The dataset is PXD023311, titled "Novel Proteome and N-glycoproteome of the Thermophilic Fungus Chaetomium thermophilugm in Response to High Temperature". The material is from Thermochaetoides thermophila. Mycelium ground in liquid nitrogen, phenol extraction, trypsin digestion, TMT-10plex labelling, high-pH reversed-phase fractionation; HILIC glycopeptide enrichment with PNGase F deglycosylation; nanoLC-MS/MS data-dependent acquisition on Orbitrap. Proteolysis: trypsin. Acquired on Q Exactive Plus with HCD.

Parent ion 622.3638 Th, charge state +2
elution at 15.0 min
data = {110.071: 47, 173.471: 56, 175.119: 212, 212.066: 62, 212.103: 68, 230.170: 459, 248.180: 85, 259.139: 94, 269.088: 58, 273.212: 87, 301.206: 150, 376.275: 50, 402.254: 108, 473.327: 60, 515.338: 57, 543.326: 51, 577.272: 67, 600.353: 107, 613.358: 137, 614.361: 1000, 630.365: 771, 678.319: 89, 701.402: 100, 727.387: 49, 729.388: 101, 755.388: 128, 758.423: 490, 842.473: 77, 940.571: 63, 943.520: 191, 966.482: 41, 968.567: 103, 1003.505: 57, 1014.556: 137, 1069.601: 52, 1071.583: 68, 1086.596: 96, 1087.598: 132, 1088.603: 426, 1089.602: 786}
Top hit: [TMT6plex]-ATIDAGPITR
ID confidence: confident
Also possible: none
PTMs: a TMT 6/10/11-plex tag on the N-terminus; Elemental formula: C51[13C]4H95N14[15N]O17; Calculated monoisotopic mass: 1242.7135 Da; Precursor mass error: -0.4 ppm; Intensity explained: 62%; Bonds covered: 8 of 9; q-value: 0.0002; Protein: 5'-nucleotidase-like protein (CTHT_0072030, G0SFT2); Location: 399-408; Taxon: Chaetomium thermophilum; Measured neutral mass: 1242.713 Da; Residues the ladder does not order: P7-I8
Peak identities: y6+ 614.361, b4+ 630.365, b6+ 758.423, cleaved tag 230.170, y1+ 175.119, y9+ 943.520, b1+ 301.206, prec-H2O++ 613.358, b2+ 402.254, b8+ 968.567, y7+ 729.388, b5+ 701.402, y2-NH3+ 259.139, a1+ 273.212, y8+ 842.473, a8+ 940.571, b3+ 515.338, b9+ 1069.601, y5+ 543.326